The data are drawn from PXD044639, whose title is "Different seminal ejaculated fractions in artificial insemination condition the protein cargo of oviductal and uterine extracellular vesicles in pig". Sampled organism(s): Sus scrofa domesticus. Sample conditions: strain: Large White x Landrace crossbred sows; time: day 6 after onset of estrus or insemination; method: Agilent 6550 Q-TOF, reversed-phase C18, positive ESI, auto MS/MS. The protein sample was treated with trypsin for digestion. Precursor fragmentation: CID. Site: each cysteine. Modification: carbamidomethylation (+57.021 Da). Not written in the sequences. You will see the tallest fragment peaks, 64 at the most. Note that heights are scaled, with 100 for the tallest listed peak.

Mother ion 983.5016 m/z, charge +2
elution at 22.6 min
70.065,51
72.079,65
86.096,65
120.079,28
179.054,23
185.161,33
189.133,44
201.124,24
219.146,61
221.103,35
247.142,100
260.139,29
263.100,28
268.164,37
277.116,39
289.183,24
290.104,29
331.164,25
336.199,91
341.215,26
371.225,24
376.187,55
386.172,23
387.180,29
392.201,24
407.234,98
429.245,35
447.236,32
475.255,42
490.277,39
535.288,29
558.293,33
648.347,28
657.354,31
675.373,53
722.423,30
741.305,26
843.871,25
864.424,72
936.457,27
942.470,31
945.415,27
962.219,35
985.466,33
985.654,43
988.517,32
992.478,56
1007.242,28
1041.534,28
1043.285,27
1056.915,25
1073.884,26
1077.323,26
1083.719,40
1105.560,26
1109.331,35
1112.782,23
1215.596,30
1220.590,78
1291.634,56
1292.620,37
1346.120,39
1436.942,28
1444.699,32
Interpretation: VFEVSLADLQNDEVAFR(+14.02)
Chance of being right: 0.90
Other possibilities: none
Chemical formula: C88H136N22O29 | Calculated mass: 1964.9844 Da | Precursor error: +2.2 ppm | Matched intensity: 44% | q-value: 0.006 | Source protein: Small ribosomal subunit protein eS1 (RPS3A, A0A8D0HTJ0) | Residues: 66-82 | Taxon: Sus scrofa | Precursor neutral mass: 1964.989 Da | Residues the ladder does not order: V1-F2, S5-L6, N11-V14
Fragment matches:
y1+ 189.133
y2+ 336.199
y3+ 407.234
y7+ 864.424
y8+ 992.478
y9+ 1105.560
y10+ 1220.590
y11+ 1291.634
b2+ 247.142
b3+ 376.187
b4+ 475.255
b6+ 675.373
b6-H2O+ 657.354
a2+ 219.146
internal SL 201.124
internal FE 277.116
imm(V) 72.079
imm(L/I) 86.096
imm(F) 120.079